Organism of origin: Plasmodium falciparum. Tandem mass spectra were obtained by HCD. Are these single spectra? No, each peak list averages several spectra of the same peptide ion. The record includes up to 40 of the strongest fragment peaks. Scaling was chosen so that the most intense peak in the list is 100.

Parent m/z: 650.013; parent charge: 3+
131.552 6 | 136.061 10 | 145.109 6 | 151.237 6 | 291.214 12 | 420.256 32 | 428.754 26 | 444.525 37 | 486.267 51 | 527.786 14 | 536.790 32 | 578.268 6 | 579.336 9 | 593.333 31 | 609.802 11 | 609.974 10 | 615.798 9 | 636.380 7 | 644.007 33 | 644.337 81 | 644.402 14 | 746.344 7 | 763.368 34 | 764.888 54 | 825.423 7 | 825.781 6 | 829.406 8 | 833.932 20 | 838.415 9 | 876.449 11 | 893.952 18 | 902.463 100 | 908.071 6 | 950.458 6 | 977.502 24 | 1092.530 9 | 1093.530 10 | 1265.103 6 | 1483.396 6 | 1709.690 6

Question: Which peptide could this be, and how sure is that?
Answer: (+144.10)-HARPLHDTLNNDEK(+144.10) (prob. 99%)

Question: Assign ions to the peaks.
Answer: y1 at 291.21, y2 at 420.26, y5 at 763.37, y6 at 876.45, y7 at 977.50, y8 at 1092.53, y13++ at 833.93, b6++ at 428.75, b7++ at 486.27, b8++ at 536.79, b9++ at 593.33, b12++ at 764.89, b13++ at 829.41, y5-NH3 at 746.34, y13-NH3++ at 825.42, b8-H2O++ at 527.79, precursor-H2O+++ at 644.01, precursor-NH3+++ at 644.34, tag ion at 145.11, y8 isotope at 1093.53

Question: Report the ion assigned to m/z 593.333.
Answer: The identity of the m/z 593.333 peak is b9++: the first 9 residues (HARPLHDTL), charge 2+.

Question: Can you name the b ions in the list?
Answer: b6, b7, b8, b9, b12 and b13.